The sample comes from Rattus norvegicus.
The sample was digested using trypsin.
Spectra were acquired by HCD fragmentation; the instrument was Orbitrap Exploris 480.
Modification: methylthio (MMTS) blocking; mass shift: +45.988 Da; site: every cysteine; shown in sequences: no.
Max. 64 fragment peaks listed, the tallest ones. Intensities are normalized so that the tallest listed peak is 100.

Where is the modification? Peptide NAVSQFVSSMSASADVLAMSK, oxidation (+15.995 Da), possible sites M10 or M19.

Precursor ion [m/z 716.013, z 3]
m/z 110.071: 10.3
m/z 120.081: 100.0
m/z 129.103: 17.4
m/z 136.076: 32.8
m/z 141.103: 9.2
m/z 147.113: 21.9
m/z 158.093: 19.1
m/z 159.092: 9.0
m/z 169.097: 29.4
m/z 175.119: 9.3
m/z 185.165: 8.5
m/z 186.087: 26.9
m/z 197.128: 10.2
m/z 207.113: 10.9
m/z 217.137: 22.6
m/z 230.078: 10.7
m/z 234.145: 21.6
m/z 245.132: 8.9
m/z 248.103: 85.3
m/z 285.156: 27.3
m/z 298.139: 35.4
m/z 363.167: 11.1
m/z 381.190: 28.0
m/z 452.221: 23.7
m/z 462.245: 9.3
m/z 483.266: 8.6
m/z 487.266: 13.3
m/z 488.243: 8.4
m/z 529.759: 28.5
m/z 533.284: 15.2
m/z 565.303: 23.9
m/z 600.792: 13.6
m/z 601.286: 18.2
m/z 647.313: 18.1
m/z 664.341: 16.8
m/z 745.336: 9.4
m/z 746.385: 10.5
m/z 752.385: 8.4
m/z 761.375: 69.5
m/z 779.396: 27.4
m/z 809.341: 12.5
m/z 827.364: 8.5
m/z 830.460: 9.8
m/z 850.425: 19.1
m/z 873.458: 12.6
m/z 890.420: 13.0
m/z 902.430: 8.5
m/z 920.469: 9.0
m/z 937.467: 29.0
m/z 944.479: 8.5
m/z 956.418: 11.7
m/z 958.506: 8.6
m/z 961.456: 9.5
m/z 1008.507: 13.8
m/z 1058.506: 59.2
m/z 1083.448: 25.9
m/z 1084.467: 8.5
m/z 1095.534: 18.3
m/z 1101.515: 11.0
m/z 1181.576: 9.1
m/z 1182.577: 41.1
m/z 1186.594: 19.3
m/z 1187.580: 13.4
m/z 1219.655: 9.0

The peptide is NAVSQFVSSMSASADVLAM[Oxidation]SK, with the modification on M19. The evidence from y5 at 565.303, y7 at 779.396 and y9 at 937.467 fits M19 and not M10.

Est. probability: 0.99
Identified fragments:
ion	m/z
imm(F)	120.081
y1-H2O	129.103
y1	147.113
a2	158.093
b2	186.087
y2	234.145
b3	285.156
y3-H2O	363.167
y4	452.221
y5	565.303
b6	647.313
b7	746.385
y7	779.396
y8	850.425
b9-H2O	902.430
y9	937.467
y10	1008.507
y11	1095.534